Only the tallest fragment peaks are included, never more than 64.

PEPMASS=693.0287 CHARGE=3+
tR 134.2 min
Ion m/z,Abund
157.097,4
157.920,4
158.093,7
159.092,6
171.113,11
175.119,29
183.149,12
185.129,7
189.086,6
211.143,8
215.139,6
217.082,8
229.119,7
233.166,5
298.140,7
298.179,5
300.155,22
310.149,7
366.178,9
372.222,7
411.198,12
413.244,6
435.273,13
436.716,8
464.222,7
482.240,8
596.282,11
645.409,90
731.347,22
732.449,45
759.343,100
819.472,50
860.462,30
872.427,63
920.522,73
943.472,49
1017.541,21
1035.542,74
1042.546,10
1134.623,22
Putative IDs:
1. ATHTAGGYLAVDTSSPIFLR, 99%
PTMs: none
Calculated mass: 2076.0640 Da
Explained intensity: 87%
Cleavages seen: 14 of 19
Residues whose order the peaks leave open: A1-H3, P16-I17, F18-L19
Interpreted peaks: 175.119 [y1], 435.273 [y3], 645.409 [y5], 732.449 [y6], 819.472 [y7], 920.522 [y8], 1035.542 [y9], 1134.623 [y10], 310.149 [b3], 411.198 [b4], 482.240 [b5], 596.282 [b7], 759.343 [b8], 872.427 [b9], 436.716 [b9^2+], 943.472 [b10], 1042.546 [b11], 158.093 [y1-NH3], 1017.541 [y9-H2O], 464.222 [b5-H2O], 731.347 [a8], 171.113 [internal-AV], 183.149 [internal-PI-CO], 185.129 [internal-LA], 189.086 [internal-TS], 211.143 [internal-PI], 217.082 [internal-DT], 298.179 [internal-SPI]

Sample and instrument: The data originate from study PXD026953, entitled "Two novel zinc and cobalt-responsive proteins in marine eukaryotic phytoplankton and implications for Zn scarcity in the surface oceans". Cleaved with trypsin. The mass spectrometer used for acquisition was Q Exactive.